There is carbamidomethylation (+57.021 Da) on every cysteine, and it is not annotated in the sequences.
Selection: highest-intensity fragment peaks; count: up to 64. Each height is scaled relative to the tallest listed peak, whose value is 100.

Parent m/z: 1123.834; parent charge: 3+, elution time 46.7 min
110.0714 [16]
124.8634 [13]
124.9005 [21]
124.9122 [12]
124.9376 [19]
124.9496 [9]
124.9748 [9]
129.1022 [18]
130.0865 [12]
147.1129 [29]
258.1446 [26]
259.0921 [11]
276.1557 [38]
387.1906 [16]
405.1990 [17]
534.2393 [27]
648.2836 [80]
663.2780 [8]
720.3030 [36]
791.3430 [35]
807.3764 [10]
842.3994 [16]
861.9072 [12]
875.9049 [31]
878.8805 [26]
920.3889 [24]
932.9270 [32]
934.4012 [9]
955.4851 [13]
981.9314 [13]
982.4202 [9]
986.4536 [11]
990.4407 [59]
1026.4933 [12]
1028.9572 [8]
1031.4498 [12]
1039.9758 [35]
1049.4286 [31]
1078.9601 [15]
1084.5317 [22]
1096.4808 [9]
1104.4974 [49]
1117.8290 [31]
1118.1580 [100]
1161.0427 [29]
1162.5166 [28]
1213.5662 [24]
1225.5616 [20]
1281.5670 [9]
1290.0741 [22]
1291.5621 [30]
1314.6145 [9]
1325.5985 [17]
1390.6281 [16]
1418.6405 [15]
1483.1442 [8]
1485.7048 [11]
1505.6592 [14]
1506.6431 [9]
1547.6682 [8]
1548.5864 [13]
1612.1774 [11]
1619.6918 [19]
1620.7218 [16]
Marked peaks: 147.1129 is y1 +K; 276.1557 is y2 +E; 405.1990 is y3 +E; 534.2393 is y4 +E; 663.2780 is y5 +E; 720.3030 is y6 +G; 791.3430 is y7 +A; 920.3889 is y8 +E; 1049.4286 is y9 +E; 1162.5166 is y10 +I; 1291.5621 is y11 +E; 1390.6281 is y12 +V; 1505.6592 is y13 +D; 1619.6918 is y14 +N; 878.8805 is y15 2+ +H; 1078.9601 is y19 2+; 842.3994 is b7; 955.4851 is b8 +L; 1084.5317 is b9 +E; 1213.5662 is b10 +E; 1314.6145 is b11 +T; 1485.7048 is b13 +GN; 807.3764 is b14 2+ +Q; 875.9049 is b15 2+ +H; 932.9270 is b16 2+ +N; 990.4407 is b17 2+ +D; 1039.9758 is b18 2+ +V; 1104.4974 is b19 2+ +E; 1161.0427 is b20 2+ +I; 1225.5616 is b21 2+ +E; 1290.0741 is b22 2+ +E; 1325.5985 is b23 2+ +A; 1418.6405 is b25 2+ +GE; 1483.1442 is b26 2+ +E; 1547.6682 is b27 2+ +E; 1612.1774 is b28 2+ +E; 129.1022 is y1-H2O; 130.0865 is y1-NH3; 258.1446 is y2-H2O; 387.1906 is y3-H2O; 934.4012 is y16-NH3 2+; 981.9314 is b17-NH3 2+; 1031.4498 is b18-NH3 2+; 1281.5670 is b22-NH3 2+; 1117.8290 is precursor-H2O 3+; 1118.1580 is precursor-NH3 3+; 259.0921 is internal EE; 110.0714 is immonium H
Proposed sequence: VAQREEELEETGNQHNDVEIEEAGEEEEK (prob. 99%)
PTMs: none
Elemental formula: C136H213N39O61
Calculated monoisotopic mass: 3368.4764 Da
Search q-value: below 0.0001
Measured neutral mass: 3368.480 Da

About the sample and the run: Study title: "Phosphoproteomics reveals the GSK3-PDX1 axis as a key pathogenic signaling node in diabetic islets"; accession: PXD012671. Organisms in this study: Homo sapiens and Mus musculus. Sample details: material: pancreatic islets. The protease used was trypsin. Recorded with HCD fragmentation (instrument: Q Exactive).